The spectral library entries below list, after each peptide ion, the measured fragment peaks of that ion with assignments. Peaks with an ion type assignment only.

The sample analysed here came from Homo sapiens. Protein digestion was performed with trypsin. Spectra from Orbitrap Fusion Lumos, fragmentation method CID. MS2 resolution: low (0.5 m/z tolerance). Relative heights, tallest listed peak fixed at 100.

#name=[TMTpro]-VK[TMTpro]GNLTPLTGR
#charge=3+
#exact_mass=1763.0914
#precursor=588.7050
# m/z (Th), Abundance [%], annotation
376.2, 21, a1
404.3, 45, b1
418.6, 48, b2²⁺
504.3, 32, b4²⁺
543.3, 50, y5
544.3, 19, y5 isotope
582.8, 100, precursor-H2O³⁺
611.2, 83, b6²⁺
644.3, 19, y6
680.9, 83, y10²⁺
716.5, 32, b8²⁺
757.6, 17, y7
795.7, 26, b10²⁺
928.4, 19, y9
Estimated probability: 99%

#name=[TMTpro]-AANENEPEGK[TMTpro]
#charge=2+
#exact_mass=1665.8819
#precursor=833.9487
# m/z (Th), Abundance [%], annotation
348.3, 5, a1
376.3, 15, b1
447.3, 9, b2
451.2, 6, y1
508.2, 21, y2
561.3, 10, b3
690.3, 15, b4
734.4, 100, y4
735.3, 20, y4 isotope
804.3, 13, b5
805.3, 8, b5 isotope
825.3, 56, precursor-H2O²⁺
845.5, 4, y5-H2O
863.5, 8, y5
933.4, 95, b6
934.5, 21, b6 isotope
977.5, 23, y6
1030.3, 5, b7
1159.5, 30, b8
1216.5, 5, b9
1220.5, 11, y8
1291.6, 24, y9
Estimated probability: 99%

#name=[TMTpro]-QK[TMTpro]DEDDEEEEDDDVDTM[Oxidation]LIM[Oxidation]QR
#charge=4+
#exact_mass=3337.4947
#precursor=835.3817
# m/z (Th), Abundance [%], annotation
450.2, 69, y3
563.2, 29, y4
676.4, 26, y5
735.1, 60, b7²⁺
799.6, 51, b8²⁺
863.8, 20, b9²⁺
928.6, 43, b10²⁺
1034.5, 29, b12-H2O²⁺
1039.4, 28, y8
1040.4, 21, y8 isotope
1043.6, 19, b12²⁺
1101.1, 100, b13²⁺
1150.7, 78, b14²⁺
1208.2, 40, b15²⁺
1332.3, 29, b17²⁺
1388.9, 25, b18²⁺
Estimated probability: 99%